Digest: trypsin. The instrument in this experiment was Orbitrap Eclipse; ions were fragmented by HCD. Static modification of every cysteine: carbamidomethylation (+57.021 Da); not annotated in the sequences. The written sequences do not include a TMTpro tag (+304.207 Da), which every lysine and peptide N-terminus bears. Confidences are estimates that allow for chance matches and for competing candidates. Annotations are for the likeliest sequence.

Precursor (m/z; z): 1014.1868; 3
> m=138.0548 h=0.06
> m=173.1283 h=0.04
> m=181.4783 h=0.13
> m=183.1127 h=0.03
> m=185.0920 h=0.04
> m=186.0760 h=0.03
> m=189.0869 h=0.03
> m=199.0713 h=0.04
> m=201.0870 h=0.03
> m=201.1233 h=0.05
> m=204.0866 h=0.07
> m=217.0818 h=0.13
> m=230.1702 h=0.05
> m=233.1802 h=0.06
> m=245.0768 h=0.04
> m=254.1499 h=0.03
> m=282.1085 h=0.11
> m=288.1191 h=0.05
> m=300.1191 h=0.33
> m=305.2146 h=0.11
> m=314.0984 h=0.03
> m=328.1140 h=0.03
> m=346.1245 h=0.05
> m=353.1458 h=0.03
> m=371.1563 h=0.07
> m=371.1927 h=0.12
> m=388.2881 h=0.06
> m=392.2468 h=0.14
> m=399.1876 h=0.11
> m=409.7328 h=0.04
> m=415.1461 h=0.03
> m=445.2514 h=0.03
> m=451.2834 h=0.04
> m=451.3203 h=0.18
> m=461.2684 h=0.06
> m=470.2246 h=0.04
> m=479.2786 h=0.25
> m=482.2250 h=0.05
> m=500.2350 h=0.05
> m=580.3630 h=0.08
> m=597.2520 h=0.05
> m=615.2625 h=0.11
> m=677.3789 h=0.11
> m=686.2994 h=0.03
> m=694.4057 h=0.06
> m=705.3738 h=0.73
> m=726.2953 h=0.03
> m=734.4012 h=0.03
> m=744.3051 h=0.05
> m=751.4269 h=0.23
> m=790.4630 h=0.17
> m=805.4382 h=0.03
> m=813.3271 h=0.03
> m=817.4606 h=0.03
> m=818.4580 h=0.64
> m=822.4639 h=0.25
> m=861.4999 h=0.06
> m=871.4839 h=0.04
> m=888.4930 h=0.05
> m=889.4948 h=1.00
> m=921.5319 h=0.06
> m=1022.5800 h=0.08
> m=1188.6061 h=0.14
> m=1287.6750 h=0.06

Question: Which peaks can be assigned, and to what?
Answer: y1 +K at 451.3203; y2 +E at 580.3630; y3 +N at 694.4057; y4 +G at 751.4269; y5 +A at 822.4639; y6 +V at 921.5319; y6(2+) at 461.2684; y7 +T at 1022.5800; b1 +S at 392.2468; b2 +S at 479.2786; b4 +PE at 705.3738; b5 +I at 818.4580; b6 +A at 889.4948; b9 +PSD at 1188.6061; b10 +V at 1287.6750; y3-NH3 at 677.3789; y4-NH3 at 734.4012; y5-NH3 at 805.4382; b6-H2O at 871.4839; a2 at 451.2834; a5 at 790.4630; a6 at 861.4999; internal VT-CO at 173.1283; internal VT-H2O at 183.1127; internal SP at 185.0920; internal TD-CO at 189.0869; internal TD-H2O at 199.0713; internal EA at 201.0870; internal VT at 201.1233; internal TD at 217.0818; internal DE at 245.0768; internal PSD-H2O at 282.1085; internal SEA at 288.1191; internal PSD at 300.1191; internal TDE-H2O at 328.1140; internal TDE at 346.1245; internal APSD at 371.1563; internal PSDV at 399.1876; internal PSDVT at 500.2350; internal PSDVTD at 615.2625; intact tag at 305.2146

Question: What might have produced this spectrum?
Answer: SSPEIAPSDVTDESEAVTVAGNEK
Confidence: almost certain, 99%

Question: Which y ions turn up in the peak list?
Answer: y1, y2, y3, y4, y5, y6 and y7.

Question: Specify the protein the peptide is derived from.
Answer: Epidermal growth factor receptor substrate 15 (Eps15, P42567, Mus musculus), residues 561 to 584.